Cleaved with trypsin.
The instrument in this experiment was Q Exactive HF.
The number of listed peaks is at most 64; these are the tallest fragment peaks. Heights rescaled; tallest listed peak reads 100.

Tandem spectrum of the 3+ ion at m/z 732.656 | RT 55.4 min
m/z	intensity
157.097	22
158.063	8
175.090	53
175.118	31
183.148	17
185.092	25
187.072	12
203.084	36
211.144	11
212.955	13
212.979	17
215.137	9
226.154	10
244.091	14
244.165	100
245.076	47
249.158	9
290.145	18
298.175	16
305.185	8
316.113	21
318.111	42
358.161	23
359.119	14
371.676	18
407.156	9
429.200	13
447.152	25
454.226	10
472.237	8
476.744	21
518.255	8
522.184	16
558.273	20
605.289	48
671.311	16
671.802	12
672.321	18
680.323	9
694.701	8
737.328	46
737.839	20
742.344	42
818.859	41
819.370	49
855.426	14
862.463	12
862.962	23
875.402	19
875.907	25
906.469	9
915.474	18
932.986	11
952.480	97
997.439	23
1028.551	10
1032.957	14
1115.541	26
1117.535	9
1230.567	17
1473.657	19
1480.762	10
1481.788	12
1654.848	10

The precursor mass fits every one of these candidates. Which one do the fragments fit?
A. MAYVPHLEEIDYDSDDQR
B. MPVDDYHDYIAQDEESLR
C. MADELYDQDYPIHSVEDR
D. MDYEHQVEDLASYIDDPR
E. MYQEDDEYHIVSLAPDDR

C. Matched b and y ions stand at 4 for A, 2 for B, 21 for C, 2 for D and 3 for E.

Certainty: 99%
Matched peaks: y1 at 175.118, y2 at 290.145, y4 at 518.255, y5 at 605.289, y6 at 742.344, y6^2+ at 371.676, y7 at 855.426, y8 at 952.480, y8^2+ at 476.744, y9 at 1115.541, y9^2+ at 558.273, y10 at 1230.567, y12 at 1473.657, y12^2+ at 737.328, y13^2+ at 818.859, y14^2+ at 875.402, y16^2+ at 997.439, y17^2+ at 1032.957, b2 at 203.084, b3 at 318.111, b4 at 447.152, y11-NH3^2+ at 671.311, a2 at 175.090, internal-PI-CO at 183.148, internal-AD at 187.072, internal-PI at 211.144, internal-DQ at 244.091, internal-DE at 245.076, internal-ADE at 316.113, internal-DEL at 358.161, internal-DQD at 359.119, internal-YDQ at 407.156, internal-YDQD at 522.184, y14^2+ iso1 at 875.907